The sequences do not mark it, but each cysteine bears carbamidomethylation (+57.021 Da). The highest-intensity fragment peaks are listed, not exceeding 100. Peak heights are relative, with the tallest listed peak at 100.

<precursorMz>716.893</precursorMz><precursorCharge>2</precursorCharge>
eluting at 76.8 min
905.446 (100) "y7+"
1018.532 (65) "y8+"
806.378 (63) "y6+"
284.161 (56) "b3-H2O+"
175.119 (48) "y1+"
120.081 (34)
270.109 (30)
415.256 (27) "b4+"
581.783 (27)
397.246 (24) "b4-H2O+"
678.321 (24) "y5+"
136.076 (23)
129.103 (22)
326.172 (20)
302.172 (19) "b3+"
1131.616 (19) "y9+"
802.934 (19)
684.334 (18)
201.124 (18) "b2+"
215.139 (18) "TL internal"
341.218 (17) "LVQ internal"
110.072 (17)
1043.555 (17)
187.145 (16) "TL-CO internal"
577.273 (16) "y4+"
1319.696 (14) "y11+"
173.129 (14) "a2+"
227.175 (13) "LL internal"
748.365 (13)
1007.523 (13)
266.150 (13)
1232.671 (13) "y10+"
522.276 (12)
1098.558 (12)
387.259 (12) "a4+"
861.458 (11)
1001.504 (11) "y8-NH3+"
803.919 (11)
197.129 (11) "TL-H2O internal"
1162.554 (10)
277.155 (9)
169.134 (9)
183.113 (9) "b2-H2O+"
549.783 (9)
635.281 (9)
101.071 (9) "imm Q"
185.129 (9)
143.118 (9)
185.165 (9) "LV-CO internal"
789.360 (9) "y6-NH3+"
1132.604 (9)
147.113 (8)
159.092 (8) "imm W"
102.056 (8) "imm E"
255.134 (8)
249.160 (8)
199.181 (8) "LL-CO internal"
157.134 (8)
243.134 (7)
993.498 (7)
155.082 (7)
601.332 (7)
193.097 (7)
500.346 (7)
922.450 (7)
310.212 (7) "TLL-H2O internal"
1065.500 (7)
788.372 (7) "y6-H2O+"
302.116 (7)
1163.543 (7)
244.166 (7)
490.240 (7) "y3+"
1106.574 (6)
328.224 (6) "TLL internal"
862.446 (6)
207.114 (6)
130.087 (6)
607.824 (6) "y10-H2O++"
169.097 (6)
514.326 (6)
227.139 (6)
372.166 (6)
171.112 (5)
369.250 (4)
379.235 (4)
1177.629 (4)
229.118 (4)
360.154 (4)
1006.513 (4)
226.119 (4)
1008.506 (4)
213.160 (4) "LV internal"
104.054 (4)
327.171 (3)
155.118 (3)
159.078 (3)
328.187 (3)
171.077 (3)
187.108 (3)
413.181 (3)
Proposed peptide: ISTLLVQTSWER - almost certain
Modified residues: none
Calculated mass: 1431.7722 Da
Intensity explained: 54%
Bonds covered: 10 of 11
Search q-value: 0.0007
Stretches of unproven order: W10-E11

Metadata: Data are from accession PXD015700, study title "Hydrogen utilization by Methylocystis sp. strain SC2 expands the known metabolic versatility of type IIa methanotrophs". Sample species: Methylocystis hydrogenophila. Experimental condition: strain: SC2; material: cells. Enzymatic digestion was performed using trypsin. MS/MS acquired on Q Exactive.